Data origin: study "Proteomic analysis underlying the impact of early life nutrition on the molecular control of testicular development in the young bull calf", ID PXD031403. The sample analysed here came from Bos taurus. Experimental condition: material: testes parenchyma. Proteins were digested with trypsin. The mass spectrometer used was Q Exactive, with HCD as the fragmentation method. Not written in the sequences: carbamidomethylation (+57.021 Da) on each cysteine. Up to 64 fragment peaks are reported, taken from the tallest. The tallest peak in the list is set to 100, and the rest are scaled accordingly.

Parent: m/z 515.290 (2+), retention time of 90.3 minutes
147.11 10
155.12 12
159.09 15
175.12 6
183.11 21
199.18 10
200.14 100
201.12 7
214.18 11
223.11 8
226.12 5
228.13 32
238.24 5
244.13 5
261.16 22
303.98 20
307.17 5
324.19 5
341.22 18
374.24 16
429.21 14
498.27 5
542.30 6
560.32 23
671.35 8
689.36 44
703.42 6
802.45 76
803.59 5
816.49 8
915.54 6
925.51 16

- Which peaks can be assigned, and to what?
  147.11 y1
159.09 W immonium
200.14 a2
228.13 b2
244.13 y2-NH3
261.16 y2
324.19 b3-NH3
341.22 b3
374.24 y3
429.21 int. LEW
542.30 int. LLEW
560.32 y4
671.35 y5-H2O
689.36 y5
802.45 y6
915.54 y7

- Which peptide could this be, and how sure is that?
  NLLEWLNK
Confidence: near certain
Other contenders: nothing close

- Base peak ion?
  Peak at m/z 200.14, assigned a2: the first 2 residues (NL), charge 1+, minus CO.